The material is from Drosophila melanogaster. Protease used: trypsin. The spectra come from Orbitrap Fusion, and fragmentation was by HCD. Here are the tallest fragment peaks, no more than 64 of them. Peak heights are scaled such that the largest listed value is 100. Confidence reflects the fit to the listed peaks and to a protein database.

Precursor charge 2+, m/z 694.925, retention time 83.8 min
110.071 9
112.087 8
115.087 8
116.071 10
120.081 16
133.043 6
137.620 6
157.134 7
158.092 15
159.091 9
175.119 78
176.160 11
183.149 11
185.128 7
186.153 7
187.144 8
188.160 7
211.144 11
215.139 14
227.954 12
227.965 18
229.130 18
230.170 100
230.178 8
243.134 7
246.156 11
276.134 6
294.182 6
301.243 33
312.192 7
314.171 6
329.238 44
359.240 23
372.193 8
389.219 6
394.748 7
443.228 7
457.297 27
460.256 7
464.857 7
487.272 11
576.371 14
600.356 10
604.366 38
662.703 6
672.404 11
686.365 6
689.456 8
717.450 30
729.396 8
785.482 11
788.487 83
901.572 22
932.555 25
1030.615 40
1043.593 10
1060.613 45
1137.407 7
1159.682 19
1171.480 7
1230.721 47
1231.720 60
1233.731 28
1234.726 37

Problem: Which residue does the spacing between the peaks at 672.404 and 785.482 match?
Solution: A gap of 113.078 fits leucine or isoleucine (L/I), residue mass 113.084.

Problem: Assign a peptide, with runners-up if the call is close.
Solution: {"[TMT6plex]-VQFLAIEIAR": "secure"}

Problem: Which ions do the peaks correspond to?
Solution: y1 175.12 | y2 246.16 | y3 359.24 | y6 672.40 | y7 785.48 | y8 932.56 | y9 1060.61 | b1 329.24 | b2 457.30 | b3 604.37 | b4 717.45 | b5 788.49 | b6 901.57 | b7 1030.62 | y1-NH3 158.09 | y2-NH3 229.13 | y9-NH3 1043.59 | a1 301.24 | a3 576.37 | a4 689.46 | internal LA-CO 157.13 | internal LA 185.13 | internal IE-CO 215.14 | internal IE 243.13 | internal QF 276.13 | internal AIE 314.17 | internal QFL 389.22 | internal QFLA 460.26 | immonium R-NH3 112.09 | immonium F 120.08 | intact tag 230.17

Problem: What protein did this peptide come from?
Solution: RE39629p (Dmel\CG7519, Q9VP29), residues 127 to 136.

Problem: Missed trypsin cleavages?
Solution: Count: 0.

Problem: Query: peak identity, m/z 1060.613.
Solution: The ion at m/z 1060.613 is y9, corresponding to the last 9 residues (QFLAIEIAR), charge 1+.

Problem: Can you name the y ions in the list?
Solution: y1, y2, y3, y6, y7, y8 and y9.